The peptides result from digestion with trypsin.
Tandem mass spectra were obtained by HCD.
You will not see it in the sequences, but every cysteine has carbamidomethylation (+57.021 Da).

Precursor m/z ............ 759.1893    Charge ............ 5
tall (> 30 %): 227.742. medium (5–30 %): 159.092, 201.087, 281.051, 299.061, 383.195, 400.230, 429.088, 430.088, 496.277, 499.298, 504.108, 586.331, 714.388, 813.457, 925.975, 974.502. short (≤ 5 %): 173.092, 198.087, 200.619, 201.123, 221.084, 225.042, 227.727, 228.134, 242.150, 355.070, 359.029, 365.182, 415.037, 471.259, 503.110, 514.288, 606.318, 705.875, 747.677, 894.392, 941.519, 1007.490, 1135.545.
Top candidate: EALSIIGDINTTTVSTPMPPPVDDSWLQVQSVPAGR
Estimated confidence: 90%
Error: +0.4 ppm
Share of listed intensity explained: 44%
Order not shown by the fragments: E1-A2, L3-I5, I6-M18, P20-L27, P33-R36
Fragment annotation: y(4) 400.230 | y(6) 586.331 | y(7) 714.388 | y(8) 813.457 | y(18)++ 974.502 | immonium W 159.092 | b(5)-H2O 496.277 | y(17)++ 925.975 | y(5) 499.298 | b(2) 201.087 | b(4)-H2O 383.195 | b(5) 514.288 | y(9) 941.519 | int LS 201.123 | a(2) 173.092 | int LQ 242.150 | y(4)++ 200.619 | int IN 228.134 | y(9)++ 471.259